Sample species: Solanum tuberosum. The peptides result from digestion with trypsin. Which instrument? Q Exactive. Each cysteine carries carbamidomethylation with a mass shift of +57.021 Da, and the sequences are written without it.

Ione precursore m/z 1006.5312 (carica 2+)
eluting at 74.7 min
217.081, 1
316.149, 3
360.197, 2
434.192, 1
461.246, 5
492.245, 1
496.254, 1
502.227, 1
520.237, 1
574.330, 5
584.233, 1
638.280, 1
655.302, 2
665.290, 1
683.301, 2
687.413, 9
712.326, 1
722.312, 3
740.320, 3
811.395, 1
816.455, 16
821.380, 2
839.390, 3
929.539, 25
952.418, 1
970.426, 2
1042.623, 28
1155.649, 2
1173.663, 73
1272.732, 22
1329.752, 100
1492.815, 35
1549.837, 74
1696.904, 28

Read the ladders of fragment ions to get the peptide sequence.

Given a precursor m/z of 1006.5312 and a charge of 2+, the neutral mass equals 2011.048 Da.

y ions in order from the C-terminus, measured from water plus a proton (19.018):
y 360.197: +341.179 = a gap, left open
y 461.246: +101.049 = T
y 574.330: +113.084 = L/I
y 687.413: +113.083 = L/I
y 816.455: +129.042 = E
y 929.539: +113.084 = L/I
y 1042.623: +113.084 = L/I
y 1173.663: +131.040 = M
y 1272.732: +99.069 = V
y 1329.752: +57.020 = G
y 1492.815: +163.063 = Y
y 1549.837: +57.022 = G
y 1696.904: +147.067 = F
Last y -> MH+ (whole peptide): 315.15 = a gap, left open

With a proton (1.007) as the starting point, the b ladder from the N-terminus reads:
b2 217.081: +216.074 = a gap that could be D + T, or E + S
b3 316.149: +99.068 = V
b5 520.237: +204.088 = a gap that could be F + G
b6 683.301: +163.064 = Y
b7 740.320: +57.019 = G
b8 839.390: +99.070 = V
b9 970.426: +131.036 = M

Result: [216.074]VFGYGVMLLELLT[341.179], incomplete where a mass is shown. L stands for leucine or isoleucine, which have the same mass.

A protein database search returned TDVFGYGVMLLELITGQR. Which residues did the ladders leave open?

- TD: calculated 216.075, observed 216.074
- GQR: calculated 341.181, observed 341.179
Calculated mass 2011.045 Da; observed 2011.048 Da.

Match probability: 99%
Peak assignments: y12+ 1329.752; y14+ 1549.837; y10+ 1173.663; y13+ 1492.815; y9+ 1042.623; y15+ 1696.904; y8+ 929.539; y11+ 1272.732; y7+ 816.455; y6+ 687.413; y4+ 461.246; y5+ 574.330; b7-H2O+ 722.312; b8+ 839.390; b7+ 740.320; b3+ 316.149; b8-H2O+ 821.380; y10-H2O+ 1155.649; y3+ 360.197; b9+ 970.426; a6+ 655.302; b6+ 683.301; b9-H2O+ 952.418; a8+ 811.395; b5+ 520.237; b6-H2O+ 665.290; b2+ 217.081; a5+ 492.245; a7+ 712.326; b5-H2O+ 502.227